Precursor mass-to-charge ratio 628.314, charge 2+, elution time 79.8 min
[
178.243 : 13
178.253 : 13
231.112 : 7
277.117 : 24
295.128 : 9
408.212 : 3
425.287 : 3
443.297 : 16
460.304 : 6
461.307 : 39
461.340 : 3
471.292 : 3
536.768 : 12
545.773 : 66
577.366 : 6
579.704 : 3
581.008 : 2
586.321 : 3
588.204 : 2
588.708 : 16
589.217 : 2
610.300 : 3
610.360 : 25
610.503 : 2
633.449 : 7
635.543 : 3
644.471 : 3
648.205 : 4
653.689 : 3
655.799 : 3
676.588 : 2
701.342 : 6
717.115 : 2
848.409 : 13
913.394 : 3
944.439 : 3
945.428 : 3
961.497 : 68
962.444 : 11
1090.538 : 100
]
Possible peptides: {"KTLQDDFLEF": "near certain"}
PTMs: none | From protein: Protein SERAC1 (SERAC1, Q96JX3) | Residues: 567-576 | Precursor neutral mass: 1254.613 Da | Order not fixed by the main ion series: K1-L3
Fragment annotation:
mz,ion
1090.538,b9
961.497,b8
545.773,b9 2+
277.117,y2-H2O
443.297,a4
848.409,b7
536.768,b9-H2O 2+
295.128,y2
701.342,b6
586.321,b5
471.292,b4
913.394,y7
408.212,y3

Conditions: Sampled organism(s): Homo sapiens. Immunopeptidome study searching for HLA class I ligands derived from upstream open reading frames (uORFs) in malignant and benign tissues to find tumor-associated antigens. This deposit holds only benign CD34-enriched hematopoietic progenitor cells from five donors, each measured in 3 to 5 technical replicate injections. Sample details: material: CD34-enriched hematopoietic progenitor cells from mobilized blood; clinical group: benign (no hematological malignancy); extract: HLA class I peptides (W6/32 immunoaffinity); method: nano-LC-MS/MS, Orbitrap Fusion Lumos, CID, positive. These are peptides measured without any protease digest. Fragmentation mode: CID.